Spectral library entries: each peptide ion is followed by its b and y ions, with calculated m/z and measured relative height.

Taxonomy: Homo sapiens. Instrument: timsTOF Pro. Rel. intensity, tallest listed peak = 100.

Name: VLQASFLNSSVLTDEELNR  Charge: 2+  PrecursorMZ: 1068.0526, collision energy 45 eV
(289.162,100)[y2]  (341.218,83)[b3]  (402.246,89)[y3]  (412.255,59)[b4]  (499.287,61)[b5]  (531.289,60)[y4]
(646.356,91)[b6]  (660.331,37)[y5]  (759.440,40)[b7]  (775.358,62)[y6]  (873.483,52)[b8]  (876.406,61)[y7]
(960.515,29)[b9]  (989.490,78)[y8]  (1175.590,45)[y10]  (1259.699,80)[b12]  (1262.622,41)[y11]  (1376.665,57)[y12]
(1489.749,33)[y13]

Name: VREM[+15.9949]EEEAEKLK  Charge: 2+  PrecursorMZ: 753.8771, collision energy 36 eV
(260.197,32)[y2]  (388.292,100)[y3]  (517.334,36)[y4]  (588.372,56)[y5]  (661.297,78)[b5]  (790.340,92)[b6]
(919.383,39)[b7]  (990.420,56)[b8]  (1119.462,51)[b9]  (1247.557,47)[b10]

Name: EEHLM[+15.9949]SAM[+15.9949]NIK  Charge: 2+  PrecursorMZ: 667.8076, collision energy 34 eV
(374.240,72)[y3]  (396.151,100)[b3]  (521.275,60)[y4]  (656.271,28)[b5]  (679.344,62)[y6]  (826.380,35)[y7]
(939.464,43)[y8]

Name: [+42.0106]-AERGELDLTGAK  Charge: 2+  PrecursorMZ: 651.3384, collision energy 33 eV
(218.150,63)[y2]  (275.171,58)[y3]  (376.219,100)[y4]  (399.199,27)[b3]  (456.220,61)[b4]  (489.303,98)[y5]
(585.263,48)[b5]  (604.330,47)[y6]  (698.347,52)[b6]  (813.374,94)[b7]  (903.478,47)[y9]  (926.458,51)[b8]
(1027.505,26)[b9]  (1084.527,23)[b10]  (1155.564,22)[b11]

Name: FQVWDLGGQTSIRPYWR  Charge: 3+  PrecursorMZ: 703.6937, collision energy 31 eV
(276.134,65)[b2]  (375.203,51)[b3]  (561.282,15)[b4]  (603.823,32)[y9(2+)]  (621.314,23)[y4]  (632.333,11)[y10(2+)]
(660.844,68)[y11(2+)]  (676.309,23)[b5]  (717.386,51)[y12(2+)]  (774.900,94)[y13(2+)]  (789.393,17)[b6]  (846.414,22)[b7]
(867.939,100)[y14(2+)]  (874.941,32)[b15(2+)]  (917.473,55)[y15(2+)]  (967.981,40)[b16(2+)]  (981.503,24)[y16(2+)]  (1206.638,13)[y9]

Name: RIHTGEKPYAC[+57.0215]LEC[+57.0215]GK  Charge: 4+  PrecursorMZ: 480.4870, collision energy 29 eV
(204.134,34)[y2]  (270.192,86)[b2]  (283.164,54)[b5(2+)]  (347.685,25)[b6(2+)]  (364.165,95)[y3]  (407.251,96)[b3]
(411.733,22)[b7(2+)]  (460.259,45)[b8(2+)]  (493.208,46)[y4]  (508.299,33)[b4]  (541.791,23)[b9(2+)]  (565.320,15)[b5]
(577.309,36)[b10(2+)]  (606.292,100)[y5]  (613.289,15)[y10(2+)]  (657.325,33)[b11(2+)]  (694.363,26)[b6]  (766.322,56)[y6]
(822.458,33)[b7]  (837.359,12)[y7]  (1000.423,23)[y8]  (1097.475,26)[y9]